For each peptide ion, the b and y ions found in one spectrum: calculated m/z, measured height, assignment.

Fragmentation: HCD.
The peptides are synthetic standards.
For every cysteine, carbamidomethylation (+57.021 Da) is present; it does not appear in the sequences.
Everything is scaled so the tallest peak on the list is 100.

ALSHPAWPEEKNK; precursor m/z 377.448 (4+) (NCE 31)
131.081	27.9 [y(2)++]
147.113	52.1 [y(1)]
185.128	14.4 [b(2)]
259.650	4.1 [y(4)++]
261.156	29.6 [y(2)]
372.698	44.0 [y(6)++]
389.251	18.4 [y(3)]
409.219	5.4 [b(4)]
412.544	10.5 [y(10)+++]
441.554	7.1 [y(11)+++]
465.738	10.4 [y(7)++]
479.249	5.1 [y(12)+++]
506.272	21.1 [b(5)]
518.293	41.5 [y(4)]
549.783	29.6 [y(9)++]
647.336	28.4 [y(5)]
744.389	100.0 [y(6)]
930.468	14.6 [y(7)]
1001.505	9.1 [y(8)]
1098.558	4.4 [y(9)]

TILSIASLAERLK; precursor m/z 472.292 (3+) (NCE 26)
147.113	3.6 [y(1)]
215.139	20.9 [b(2)]
328.223	1.7 [b(3)]
408.751	2.6 [y(7)++]
416.298	2.6 [y(3)]
444.269	6.5 [y(8)++]
500.811	9.9 [y(9)++]
544.327	25.7 [y(10)++]
545.341	7.2 [y(4)]
600.869	100.0 [y(11)++]
616.378	9.5 [y(5)]
657.411	3.9 [y(12)++]
729.462	5.0 [y(6)]
816.494	13.0 [y(7)]
887.531	10.8 [y(8)]
1000.615	4.2 [y(9)]

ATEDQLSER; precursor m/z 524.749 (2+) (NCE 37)
173.092	33.6 [b(2)]
175.119	34.3 [y(1)]
302.135	1.2 [b(3)]
304.162	12.6 [y(2)]
316.672	0.7 [y(5)++]
391.194	80.2 [y(3)]
417.162	3.7 [b(4)]
489.230	0.9 [y(8)++]
504.278	60.0 [y(4)]
545.220	1.0 [b(5)]
632.336	76.5 [y(5)]
658.304	0.3 [b(6)]
747.363	100.0 [y(6)]
876.406	87.2 [y(7)]
977.453	8.0 [y(8)]

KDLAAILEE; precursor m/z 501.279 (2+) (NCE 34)
148.060	100.0 [y(1)]
244.129	10.3 [b(2)]
277.103	17.5 [y(2)]
357.213	15.8 [b(3)]
363.231	0.5 [b(7)++]
390.187	8.4 [y(3)]
428.250	11.0 [b(4)]
499.287	34.9 [b(5)]
503.271	2.2 [y(4)]
612.372	86.1 [b(6)]
725.456	38.0 [b(7)]
854.498	11.1 [b(8)]

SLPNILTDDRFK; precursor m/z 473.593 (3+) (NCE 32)
147.113	9.3 [y(1)]
201.123	39.3 [b(2)]
225.645	6.6 [y(3)++]
283.158	23.3 [y(4)++]
294.181	3.0 [y(2)]
391.196	9.4 [y(6)++]
447.738	16.7 [y(7)++]
450.282	22.6 [y(3)]
504.280	15.6 [y(8)++]
561.301	24.6 [y(9)++]
565.309	46.0 [y(4)]
609.828	75.2 [y(10)++]
680.336	33.7 [y(5)]
781.384	95.6 [y(6)]
894.468	100.0 [y(7)]
1007.552	39.5 [y(8)]
1121.595	24.4 [y(9)]

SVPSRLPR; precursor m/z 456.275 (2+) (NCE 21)
175.119	9.3 [y(1)]
187.108	15.5 [b(2)]
272.172	4.8 [y(2)]
363.224	100.0 [y(6)++]
385.256	4.6 [y(3)]
527.294	4.9 [b(5)]
640.378	4.7 [b(6)]
725.442	20.4 [y(6)]
737.430	5.2 [b(7)]

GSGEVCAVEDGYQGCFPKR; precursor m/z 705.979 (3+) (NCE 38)
145.061	19.8 [b(2)]
175.119	67.2 [y(1)]
202.082	9.4 [b(3)]
303.214	7.4 [y(2)]
354.187	3.8 [y(5)++]
400.267	77.3 [y(3)]
430.193	8.2 [b(5)]
446.727	5.3 [y(7)++]
547.335	27.7 [y(4)]
556.769	10.3 [y(9)++]
614.282	5.4 [y(10)++]
707.366	19.5 [y(5)]
728.338	7.9 [y(12)++]
763.856	5.2 [y(13)++]
764.387	100.0 [y(6)]
843.872	3.6 [y(14)++]
892.446	54.9 [y(7)]
1055.509	14.3 [y(8)]
1112.531	49.5 [y(9)]
1227.557	32.9 [y(10)]
1356.600	42.9 [y(11)]
1455.669	13.2 [y(12)]
1526.706	6.9 [y(13)]

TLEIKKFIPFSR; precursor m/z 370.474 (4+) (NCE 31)
175.119	26.2 [y(1)]
215.139	42.2 [b(2)]
253.640	53.4 [y(4)++]
262.151	76.8 [y(2)]
344.182	6.3 [b(3)]
409.219	81.3 [y(3)]
506.272	100.0 [y(4)]
568.353	3.2 [y(9)++]
766.425	3.5 [y(6)]
894.520	2.8 [y(7)]

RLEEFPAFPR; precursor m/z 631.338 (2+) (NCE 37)
175.119	54.5 [y(1)]
270.192	8.9 [b(2)]
272.172	50.0 [y(2)]
294.169	2.4 [y(5)++]
338.177	4.8 [b(5)++]
386.703	8.4 [b(6)++]
399.235	28.2 [b(3)]
419.240	11.2 [y(3)]
422.222	1.9 [b(7)++]
490.277	7.4 [y(4)]
528.278	53.8 [b(4)]
587.330	62.0 [y(5)]
675.346	72.8 [b(5)]
734.398	67.3 [y(6)]
772.399	6.0 [b(6)]
843.436	100.0 [b(7)]
863.441	40.6 [y(7)]
990.504	64.6 [b(8)]
992.484	49.8 [y(8)]
1087.557	8.3 [b(9)]
1105.568	58.5 [y(9)]

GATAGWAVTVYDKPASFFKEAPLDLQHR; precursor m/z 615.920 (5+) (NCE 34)
129.066	26.7 [b(2)]
156.593	2.8 [y(2)++]
175.119	28.3 [y(1)]
185.112	2.0 [y(4)+++]
220.622	0.9 [y(3)++]
230.114	45.4 [b(3)]
277.164	13.3 [y(4)++]
301.151	6.3 [b(4)]
312.178	26.7 [y(2)]
334.677	4.2 [y(5)++]
358.172	5.4 [b(5)]
391.219	2.0 [y(6)++]
402.891	1.1 [y(10)+++]
439.746	36.1 [y(7)++]
440.236	41.2 [y(3)]
475.264	9.8 [y(8)++]
539.786	4.4 [y(9)++]
544.251	0.7 [b(6)]
553.320	36.3 [y(4)]
553.626	0.9 [y(14)+++]
585.977	5.9 [y(15)+++]
603.833	9.7 [y(10)++]
615.289	0.9 [b(7)]
628.676	5.3 [y(16)+++]
667.018	2.5 [y(17)+++]
668.347	24.0 [y(5)]
677.367	4.0 [y(11)++]
709.359	1.4 [b(14)++]
721.372	9.2 [y(18)+++]
750.902	2.4 [y(12)++]
754.395	8.7 [y(19)+++]
781.432	9.0 [y(6)]
788.078	12.0 [y(20)+++]
794.418	4.6 [y(13)++]
821.101	4.8 [y(21)+++]
829.936	2.6 [y(14)++]
844.780	8.1 [y(22)+++]
878.462	100.0 [y(15)++]
878.484	100.0 [y(7)]
942.510	9.0 [y(16)++]
949.521	25.0 [y(8)]
1000.023	7.1 [y(17)++]
1078.564	19.1 [y(9)]
1081.555	16.0 [y(18)++]
1131.089	3.5 [y(19)++]
1181.613	6.8 [y(20)++]
1204.618	1.4 [b(23)++]
1206.659	5.7 [y(10)]
1231.147	1.1 [y(21)++]
1266.666	1.0 [y(22)++]
1353.727	2.9 [y(11)]
1587.828	1.3 [y(13)]

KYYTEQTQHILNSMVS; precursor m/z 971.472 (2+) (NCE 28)
205.118	7.9 [y(2)]
292.166	11.1 [b(2)]
336.159	2.6 [y(3)]
423.191	2.2 [y(4)]
455.229	10.5 [b(3)]
537.234	3.1 [y(5)]
556.277	4.8 [b(4)]
590.275	53.5 [b(9)++]
646.817	39.8 [b(10)++]
650.318	6.1 [y(6)]
685.319	8.5 [b(5)]
703.359	32.3 [b(11)++]
760.381	56.3 [b(12)++]
763.402	1.6 [y(7)]
803.897	100.0 [b(13)++]
813.378	9.7 [b(6)]
869.417	73.0 [b(14)++]
900.461	13.2 [y(8)]
907.425	4.7 [y(15)++]
914.425	6.6 [b(7)]
918.951	97.7 [b(15)++]
1042.484	15.7 [b(8)]
1129.567	4.4 [y(10)]
1179.543	16.2 [b(9)]
1257.626	2.2 [y(11)]
1292.627	17.6 [b(10)]
1405.711	9.6 [b(11)]

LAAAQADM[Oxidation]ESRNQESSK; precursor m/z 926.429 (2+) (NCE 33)
147.113	13.5 [y(1)]
185.128	66.4 [b(2)]
234.145	47.2 [y(2)]
256.166	100.0 [b(3)]
321.177	79.0 [y(3)]
327.203	58.1 [b(4)]
450.219	18.3 [y(4)]
455.261	17.7 [b(5)]
641.325	18.4 [b(7)]
798.850	46.4 [y(14)++]
834.368	72.7 [y(15)++]
935.454	24.0 [y(8)]
1211.532	24.1 [y(10)]
1326.559	45.7 [y(11)]
1397.596	45.6 [y(12)]

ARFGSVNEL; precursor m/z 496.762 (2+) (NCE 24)
132.102	34.9 [y(1)]
228.146	12.9 [b(2)]
261.145	11.8 [y(2)]
309.672	5.1 [b(6)++]
366.693	19.9 [b(7)++]
375.187	6.9 [y(3)]
431.214	46.1 [b(8)++]
432.235	5.0 [b(4)]
461.243	1.1 [y(8)++]
474.256	1.6 [y(4)]
519.267	19.5 [b(5)]
618.336	67.0 [b(6)]
732.379	100.0 [b(7)]
765.378	4.3 [y(7)]
861.421	81.9 [b(8)]

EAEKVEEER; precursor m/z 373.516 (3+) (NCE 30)
175.119	100.0 [y(1)]
304.162	93.4 [y(2)]
395.209	29.6 [y(6)++]
433.204	98.3 [y(3)]
459.730	5.3 [y(7)++]
562.247	94.3 [y(4)]
661.315	68.9 [y(5)]